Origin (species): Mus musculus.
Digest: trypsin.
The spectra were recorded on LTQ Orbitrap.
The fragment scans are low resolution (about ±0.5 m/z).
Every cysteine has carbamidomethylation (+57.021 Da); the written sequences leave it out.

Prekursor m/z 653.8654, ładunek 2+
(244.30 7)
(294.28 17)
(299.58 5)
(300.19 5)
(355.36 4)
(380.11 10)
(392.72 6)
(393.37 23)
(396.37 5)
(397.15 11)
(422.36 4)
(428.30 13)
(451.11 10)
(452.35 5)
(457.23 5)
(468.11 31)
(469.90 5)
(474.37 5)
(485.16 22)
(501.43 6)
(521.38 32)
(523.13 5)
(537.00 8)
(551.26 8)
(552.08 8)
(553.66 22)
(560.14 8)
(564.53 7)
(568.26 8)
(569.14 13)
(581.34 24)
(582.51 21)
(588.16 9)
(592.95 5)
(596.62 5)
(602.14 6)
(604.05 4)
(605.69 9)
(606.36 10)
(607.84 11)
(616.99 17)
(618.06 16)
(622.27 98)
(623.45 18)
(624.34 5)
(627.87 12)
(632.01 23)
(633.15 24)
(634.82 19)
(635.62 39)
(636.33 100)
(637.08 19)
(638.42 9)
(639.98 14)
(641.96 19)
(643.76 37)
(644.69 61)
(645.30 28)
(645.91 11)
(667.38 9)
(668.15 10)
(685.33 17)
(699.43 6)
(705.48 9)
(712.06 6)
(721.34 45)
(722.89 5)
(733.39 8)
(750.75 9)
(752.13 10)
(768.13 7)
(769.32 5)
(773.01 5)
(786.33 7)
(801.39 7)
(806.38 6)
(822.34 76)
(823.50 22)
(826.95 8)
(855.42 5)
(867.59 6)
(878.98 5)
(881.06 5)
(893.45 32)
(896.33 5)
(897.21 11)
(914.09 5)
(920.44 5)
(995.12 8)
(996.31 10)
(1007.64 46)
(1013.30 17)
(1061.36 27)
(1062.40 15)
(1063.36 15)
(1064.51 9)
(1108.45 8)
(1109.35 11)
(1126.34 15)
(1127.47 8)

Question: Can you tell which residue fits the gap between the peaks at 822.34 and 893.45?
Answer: The gap amounts to 71.11; the matching residue is alanine (A) at residue mass 71.04.

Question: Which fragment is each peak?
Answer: y2 +LR[+6.0201] (294.28), y3 +V (393.37), y4 +Q (521.38), y5 +T (622.27), y6 +V (721.34), y7 +T (822.34), y8 +A (893.45), y9 +N (1007.64), b4 (300.19), b6 +NA (485.16), b8 +TV (685.33), b9 +T (786.33), b11 +QV (1013.30), b12 +L (1126.34), b5-17 (397.15), b6-17 (468.11), b7-18 (568.26), b7-17 (569.14), b8-18 (667.38), b8-17 (668.15), b10-18 (896.33), b12-18 (1108.45), parent-18(2+) (644.69), y5+i (623.45), y7+i (823.50), b12+i (1127.47)

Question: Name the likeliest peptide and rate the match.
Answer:
1. GGNANATVTQVLR[+6.0201] | 0.99

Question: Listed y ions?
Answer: y2, y3, y4, y5, y6, y7, y8 and y9.

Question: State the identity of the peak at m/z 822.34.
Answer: The ion observed at m/z 822.34 is y7. It represents the last 7 residues (TVTQVLR), charge 1+.

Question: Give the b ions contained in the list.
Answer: b4, b6, b8, b9, b11 and b12.

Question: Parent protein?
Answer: Ribosome production factor 2 homolog (Rpf2, Q9JJ80), residues 38 to 50.